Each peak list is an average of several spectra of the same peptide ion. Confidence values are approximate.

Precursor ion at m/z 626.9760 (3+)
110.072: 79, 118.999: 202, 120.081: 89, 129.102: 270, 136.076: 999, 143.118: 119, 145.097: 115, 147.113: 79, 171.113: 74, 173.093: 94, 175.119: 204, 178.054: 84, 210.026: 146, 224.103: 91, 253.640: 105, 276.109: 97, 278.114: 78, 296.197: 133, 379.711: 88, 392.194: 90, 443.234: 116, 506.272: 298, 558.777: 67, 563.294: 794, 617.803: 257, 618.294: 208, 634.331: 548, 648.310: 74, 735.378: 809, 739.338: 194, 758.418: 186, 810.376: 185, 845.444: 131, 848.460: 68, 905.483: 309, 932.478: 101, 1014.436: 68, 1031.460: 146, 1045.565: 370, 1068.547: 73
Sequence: YNKNQYYGITAGPAYR
Confidence: very high
Elemental formula: C86H123N23O25
Bond coverage: 10 of 15
Protein's organism: Escherichia coli
Peak assignments: imm. Y 136.076; int(GI-CO) 143.118; int(TA-CO) 145.097; int(GI) 171.113; int(TA) 173.093; y1 175.119; y4++ 253.640; b2 278.114; y3-NH3 392.194; y4 506.272; y5 563.294; y6 634.331; b5 648.310; y7 735.378; y8 848.460; y9 905.483; b8-NH3 1014.436; b8 1031.460; y10 1068.547

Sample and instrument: The biological source of the sample is Escherichia coli. Method used for fragmentation: HCD.